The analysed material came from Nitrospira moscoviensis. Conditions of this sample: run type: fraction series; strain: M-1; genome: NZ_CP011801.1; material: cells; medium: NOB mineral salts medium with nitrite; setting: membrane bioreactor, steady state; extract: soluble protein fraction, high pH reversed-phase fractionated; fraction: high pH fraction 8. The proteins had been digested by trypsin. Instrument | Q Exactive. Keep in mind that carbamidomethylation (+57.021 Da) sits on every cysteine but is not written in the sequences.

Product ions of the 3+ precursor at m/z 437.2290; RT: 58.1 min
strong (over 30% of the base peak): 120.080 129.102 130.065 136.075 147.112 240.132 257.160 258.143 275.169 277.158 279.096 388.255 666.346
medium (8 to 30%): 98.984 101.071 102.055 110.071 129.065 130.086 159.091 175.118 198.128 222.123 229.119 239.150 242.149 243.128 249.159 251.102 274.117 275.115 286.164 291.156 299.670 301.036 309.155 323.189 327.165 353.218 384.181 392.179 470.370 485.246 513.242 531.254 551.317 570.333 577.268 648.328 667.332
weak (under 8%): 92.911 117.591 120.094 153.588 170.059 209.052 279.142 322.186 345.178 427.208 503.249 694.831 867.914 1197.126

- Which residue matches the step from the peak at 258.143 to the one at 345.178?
  Gap of 87.035 observed, consistent with residue mass 87.032 for serine (S).

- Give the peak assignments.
  m/z 147.112: y1
m/z 275.169: y2
m/z 388.255: y3
m/z 551.317: y4
m/z 666.346: y5
m/z 258.143: b2
m/z 345.178: b3
m/z 531.254: b4
m/z 129.102: y1-H2O
m/z 130.086: y1-NH3
m/z 257.160: y2-H2O
m/z 648.328: y5-H2O
m/z 240.132: b2-H2O
m/z 327.165: b3-H2O
m/z 513.242: b4-H2O
m/z 102.055: a1
m/z 392.179: int(IDY)
m/z 101.071: Imm-Q
m/z 136.075: Imm-Y
m/z 159.091: Imm-W

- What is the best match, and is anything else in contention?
  EKSWIDYIQK, 99%